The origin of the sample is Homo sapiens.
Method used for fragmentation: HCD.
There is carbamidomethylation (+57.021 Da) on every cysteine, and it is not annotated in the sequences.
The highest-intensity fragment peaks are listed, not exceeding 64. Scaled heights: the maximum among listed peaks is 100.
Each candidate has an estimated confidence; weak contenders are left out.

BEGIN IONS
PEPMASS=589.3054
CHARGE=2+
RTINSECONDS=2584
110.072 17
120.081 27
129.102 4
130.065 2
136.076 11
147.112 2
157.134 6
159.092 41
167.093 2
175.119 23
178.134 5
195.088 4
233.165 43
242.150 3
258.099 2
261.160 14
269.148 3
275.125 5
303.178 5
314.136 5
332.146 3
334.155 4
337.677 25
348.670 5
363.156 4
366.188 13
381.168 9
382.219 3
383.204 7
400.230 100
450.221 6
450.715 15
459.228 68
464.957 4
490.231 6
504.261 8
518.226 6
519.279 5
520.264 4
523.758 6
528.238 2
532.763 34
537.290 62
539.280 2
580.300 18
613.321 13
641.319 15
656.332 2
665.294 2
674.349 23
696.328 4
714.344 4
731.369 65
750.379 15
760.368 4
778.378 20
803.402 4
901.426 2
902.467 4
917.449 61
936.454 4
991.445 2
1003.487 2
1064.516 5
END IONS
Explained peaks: 175.119 -> y1 +R | 303.178 -> y2 +Q | 400.230 -> y3 +P | 537.290 -> y4 +H | 269.148 -> y4²⁺ | 674.349 -> y5 +H | 337.677 -> y5²⁺ | 731.369 -> y6 +G | 366.188 -> y6²⁺ | 917.449 -> y7 +W | 459.228 -> y7²⁺ | 1064.516 -> y8 +F | 532.763 -> y8²⁺ | 261.160 -> b2 +LF | 504.261 -> b4 +WG | 641.319 -> b5 +H | 778.378 -> b6 +H | 1003.487 -> b8 +PQ | 382.219 -> y3-H2O | 383.204 -> y3-NH3 | 519.279 -> y4-H2O | 520.264 -> y4-NH3 | 714.344 -> y6-NH3 | 450.715 -> y7-NH3²⁺ | 760.368 -> b6-H2O | 233.165 -> a2 | 613.321 -> a5 | 750.379 -> a6 | 580.300 -> precursor-H2O²⁺ | 167.093 -> int GH-CO | 195.088 -> int GH | 275.125 -> int HH | 332.146 -> int GHH | 334.155 -> int FW | 381.168 -> int WGH | 518.226 -> int WGHH | 528.238 -> int FWGH | 110.072 -> Imm-H | 120.081 -> Imm-F | 159.092 -> Imm-W
Proposed peptide: LFWGHHPQR - 99%
Protein match: Insulin-like peptide INSL6 (INSL6, Q9Y581)
Protein positions: 161-169
Species: Homo sapiens